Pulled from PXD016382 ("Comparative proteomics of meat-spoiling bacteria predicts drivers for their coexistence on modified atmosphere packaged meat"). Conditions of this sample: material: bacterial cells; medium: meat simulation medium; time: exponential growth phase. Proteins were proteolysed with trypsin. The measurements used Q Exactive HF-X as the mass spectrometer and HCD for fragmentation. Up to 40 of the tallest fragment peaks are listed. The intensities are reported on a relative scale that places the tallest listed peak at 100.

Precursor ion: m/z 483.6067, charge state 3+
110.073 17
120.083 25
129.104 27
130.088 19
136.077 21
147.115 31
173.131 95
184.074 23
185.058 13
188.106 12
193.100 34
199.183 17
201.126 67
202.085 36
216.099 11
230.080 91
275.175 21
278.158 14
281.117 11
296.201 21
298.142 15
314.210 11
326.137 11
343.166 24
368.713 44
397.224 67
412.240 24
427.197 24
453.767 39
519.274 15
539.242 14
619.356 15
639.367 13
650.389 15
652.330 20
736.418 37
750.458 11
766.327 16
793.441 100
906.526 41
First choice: NDISLLGPNLHGAK (0.99)
Elemental formula: C63H105N19O20
Share of listed intensity explained: 65%
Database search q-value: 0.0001
Order not shown by the fragments: N1-D2, S4-L5, N9-L10, G12-A13
Interpreted peaks:
110.073 17 imm. H
120.083 25 none
129.104 27 y1-H2O+
130.088 19 y1-NH3+
136.077 21 none
147.115 31 y1+
173.131 95 none
184.074 23 none
185.058 13 none
188.106 12 none
193.100 34 none
199.183 17 none
201.126 67 y2-NH3+
202.085 36 a2+
216.099 11 none
230.080 91 b2+
275.175 21 y3+
278.158 14 none
281.117 11 none
296.201 21 int ISL-H2O
298.142 15 none
314.210 11 int ISL
326.137 11 b3-NH3+
343.166 24 b3+
368.713 44 y7++
397.224 67 y8++
412.240 24 y4+
427.197 24 none
453.767 39 y9++
519.274 15 int PNLHG
539.242 14 none
619.356 15 none
639.367 13 y6+
650.389 15 none
652.330 20 none
736.418 37 y7+
750.458 11 none
766.327 16 none
793.441 100 y8+
906.526 41 y9+